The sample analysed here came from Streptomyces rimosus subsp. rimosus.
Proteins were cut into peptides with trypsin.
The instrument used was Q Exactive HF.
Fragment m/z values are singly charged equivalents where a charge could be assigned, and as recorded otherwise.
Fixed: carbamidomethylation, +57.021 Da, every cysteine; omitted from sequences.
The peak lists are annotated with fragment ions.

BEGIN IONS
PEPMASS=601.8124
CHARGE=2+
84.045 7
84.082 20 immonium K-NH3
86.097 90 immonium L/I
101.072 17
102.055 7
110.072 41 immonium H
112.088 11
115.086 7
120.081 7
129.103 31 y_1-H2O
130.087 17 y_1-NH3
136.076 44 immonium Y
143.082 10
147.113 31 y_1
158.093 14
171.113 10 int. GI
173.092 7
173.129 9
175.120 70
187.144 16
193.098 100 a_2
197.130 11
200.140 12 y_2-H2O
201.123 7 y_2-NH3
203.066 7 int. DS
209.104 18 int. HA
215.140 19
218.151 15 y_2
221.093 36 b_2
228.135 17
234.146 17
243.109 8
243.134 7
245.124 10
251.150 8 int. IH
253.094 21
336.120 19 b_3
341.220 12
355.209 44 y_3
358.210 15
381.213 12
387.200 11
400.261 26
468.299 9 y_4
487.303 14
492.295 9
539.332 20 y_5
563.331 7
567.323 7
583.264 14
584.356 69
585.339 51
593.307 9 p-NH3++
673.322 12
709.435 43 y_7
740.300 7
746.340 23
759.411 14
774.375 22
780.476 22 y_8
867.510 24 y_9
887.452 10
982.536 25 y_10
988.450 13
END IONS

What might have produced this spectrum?
GYDSAGIAIHAK, 99%

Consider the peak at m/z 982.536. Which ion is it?
The signal at m/z 982.536 corresponds to y_10, namely the last 10 residues (DSAGIAIHAK), charge 1+.